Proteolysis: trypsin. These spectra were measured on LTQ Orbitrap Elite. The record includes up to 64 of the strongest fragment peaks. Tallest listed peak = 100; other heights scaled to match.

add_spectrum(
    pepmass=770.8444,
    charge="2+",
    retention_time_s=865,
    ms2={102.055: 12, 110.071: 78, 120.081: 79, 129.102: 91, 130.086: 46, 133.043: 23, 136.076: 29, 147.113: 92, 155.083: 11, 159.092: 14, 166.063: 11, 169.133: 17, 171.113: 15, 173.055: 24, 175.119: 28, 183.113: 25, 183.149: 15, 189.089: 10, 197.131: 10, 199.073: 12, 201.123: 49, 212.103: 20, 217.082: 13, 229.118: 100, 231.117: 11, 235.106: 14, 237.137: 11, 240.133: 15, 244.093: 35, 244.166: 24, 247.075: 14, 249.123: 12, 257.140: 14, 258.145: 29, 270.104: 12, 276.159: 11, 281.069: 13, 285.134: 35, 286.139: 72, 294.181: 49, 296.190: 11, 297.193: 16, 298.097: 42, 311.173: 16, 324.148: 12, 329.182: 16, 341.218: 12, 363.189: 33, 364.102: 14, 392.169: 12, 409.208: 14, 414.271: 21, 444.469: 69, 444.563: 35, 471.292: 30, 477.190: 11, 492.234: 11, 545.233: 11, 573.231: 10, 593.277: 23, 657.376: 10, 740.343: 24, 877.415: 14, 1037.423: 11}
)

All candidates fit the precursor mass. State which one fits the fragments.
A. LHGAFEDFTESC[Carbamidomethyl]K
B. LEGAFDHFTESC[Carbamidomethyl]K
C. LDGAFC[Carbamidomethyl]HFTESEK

Candidate C.

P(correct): 99%
Peak annotations: imm(E) = 102.06 | imm(H) = 110.07 | imm(F) = 120.08 | y1-H2O = 129.10 | y1-NH3 = 130.09 | imm(C(cam)) = 133.04 | y1 = 147.11 | internal-DG = 173.06 | internal-ES-CO = 189.09 | internal-ES-H2O = 199.07 | a2 = 201.12 | internal-ES = 217.08 | b2 = 229.12 | internal-DGA = 244.09 | internal-FT = 249.12 | internal-HF-CO = 257.14 | a3 = 258.15 | internal-C[Carbamidomethyl]H-CO = 270.10 | y2 = 276.16 | internal-HF = 285.13 | b3 = 286.14 | internal-C[Carbamidomethyl]H = 298.10 | y3 = 363.19 | b7-H2O++ = 392.17 | y4 = 492.23 | y5 = 593.28 | y6 = 740.34 | y7 = 877.42 | y8 = 1037.42